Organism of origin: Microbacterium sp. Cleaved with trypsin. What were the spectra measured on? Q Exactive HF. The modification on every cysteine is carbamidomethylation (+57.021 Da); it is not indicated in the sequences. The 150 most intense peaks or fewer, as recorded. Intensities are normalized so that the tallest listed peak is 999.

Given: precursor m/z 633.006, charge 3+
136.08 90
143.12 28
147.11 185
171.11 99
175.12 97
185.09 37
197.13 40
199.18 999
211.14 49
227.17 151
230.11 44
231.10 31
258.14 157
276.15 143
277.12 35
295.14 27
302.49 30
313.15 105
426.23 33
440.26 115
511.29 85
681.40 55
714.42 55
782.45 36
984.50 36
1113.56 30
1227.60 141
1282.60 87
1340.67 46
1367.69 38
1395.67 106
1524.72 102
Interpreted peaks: 147.11 (y1 +K) | 276.15 (y2 +E) | 984.50 (y7) | 1113.56 (y8 +E) | 1227.60 (y9 +N) | 1340.67 (y10 +L) | 227.17 (b2 +LI) | 258.14 (y2-H2O) | 199.18 (a2) | 143.12 (int. IG-CO) | 171.11 (int. IG) | 230.11 (int. GAT) | 136.08 (immonium Y)
Top candidate: LIGATTLNEYREFIEK (probable, 90%)
Modifications: none; Chemical formula: C86H137N21O27; Explained intensity: 65%; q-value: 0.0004; Neutral mass: 1895.996 Da; Residues the ladder does not order: G3-T6, Y10-I14